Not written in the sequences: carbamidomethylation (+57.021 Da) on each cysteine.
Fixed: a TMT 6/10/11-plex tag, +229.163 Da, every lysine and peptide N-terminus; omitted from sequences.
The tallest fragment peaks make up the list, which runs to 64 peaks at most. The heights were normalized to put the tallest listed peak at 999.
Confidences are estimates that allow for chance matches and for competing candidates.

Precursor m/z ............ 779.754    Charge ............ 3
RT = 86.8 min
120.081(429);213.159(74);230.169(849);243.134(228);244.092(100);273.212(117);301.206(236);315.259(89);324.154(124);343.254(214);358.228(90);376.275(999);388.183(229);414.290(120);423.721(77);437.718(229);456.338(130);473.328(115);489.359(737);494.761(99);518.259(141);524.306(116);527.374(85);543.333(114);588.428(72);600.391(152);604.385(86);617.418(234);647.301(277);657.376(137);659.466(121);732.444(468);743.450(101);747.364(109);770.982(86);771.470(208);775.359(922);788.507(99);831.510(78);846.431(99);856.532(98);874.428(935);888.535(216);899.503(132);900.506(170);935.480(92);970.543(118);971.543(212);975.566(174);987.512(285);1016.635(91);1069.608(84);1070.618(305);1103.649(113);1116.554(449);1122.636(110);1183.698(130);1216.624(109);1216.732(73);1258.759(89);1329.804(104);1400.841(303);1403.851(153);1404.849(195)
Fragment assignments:
- 376.275: y1
- 489.359: y2
- 617.418: y3
- 732.444: y4
- 831.510: y5
- 888.535: y6
- 975.566: y7
- 1122.636: y8
- 358.228: b1
- 518.259: b2
- 647.301: b3
- 775.359: b4
- 874.428: b5
- 987.512: b6
- 1116.554: b7
- 600.391: y3-NH3
- 747.364: a4
- 846.431: a5
- 213.159: internal-VL
- 243.134: internal-LE
- 244.092: internal-DQ
- 120.081: F immonium
- 230.169: intact tag
ID: QCEQVLEVFSGVDQLK (99%)
Mods: only the fixed ones | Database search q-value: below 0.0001 | Organism: Drosophila melanogaster

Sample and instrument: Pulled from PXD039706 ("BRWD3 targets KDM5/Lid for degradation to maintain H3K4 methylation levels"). The sample under study is from Drosophila melanogaster. Proteins were subjected to digestion with trypsin. Fragmentation was carried out by HCD, with Orbitrap Fusion as the instrument.